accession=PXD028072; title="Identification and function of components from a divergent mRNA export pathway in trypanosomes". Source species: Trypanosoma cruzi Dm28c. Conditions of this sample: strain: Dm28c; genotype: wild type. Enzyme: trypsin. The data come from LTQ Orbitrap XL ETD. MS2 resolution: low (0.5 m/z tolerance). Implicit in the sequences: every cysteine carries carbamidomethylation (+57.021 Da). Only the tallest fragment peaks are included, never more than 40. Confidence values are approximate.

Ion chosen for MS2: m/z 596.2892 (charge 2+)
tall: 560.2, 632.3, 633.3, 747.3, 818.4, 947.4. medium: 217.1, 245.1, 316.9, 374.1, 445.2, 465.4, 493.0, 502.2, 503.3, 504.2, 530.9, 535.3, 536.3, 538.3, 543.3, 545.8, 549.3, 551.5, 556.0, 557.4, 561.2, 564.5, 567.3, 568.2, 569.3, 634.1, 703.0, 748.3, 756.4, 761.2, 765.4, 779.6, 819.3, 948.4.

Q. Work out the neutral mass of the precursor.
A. 1190.564 Da, the result of (m/z minus 1.00728) times 2.

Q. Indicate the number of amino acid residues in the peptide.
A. Its length is 11 residues.

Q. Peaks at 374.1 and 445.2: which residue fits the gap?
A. Here the gap is 71.1, a match for alanine (A) with its residue mass of 71.0.

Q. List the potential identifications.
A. MLEADPPYGAK
Reliability: 99%

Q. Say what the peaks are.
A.
535.3 y5
632.3 y6 +P
747.3 y7 +D
818.4 y8 +A
947.4 y9 +E
530.9 y10 2+ +L
245.1 b2 +ML
374.1 b3 +E
445.2 b4 +A
560.2 b5 +D
217.1 a2
561.2 b5 M+1
633.3 y6 M+1
748.3 y7 M+1
819.3 y8 M+1
948.4 y9 M+1

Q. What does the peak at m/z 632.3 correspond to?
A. The peak at m/z 632.3 is the ion y6, which here means the last 6 residues (PPYGAK), charge 1+.

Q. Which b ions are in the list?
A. b2, b3, b4 and b5.

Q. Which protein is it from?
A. Peptidase M20/M25/M40 (TCDM_06069, V5BHA2), residues 356 to 366.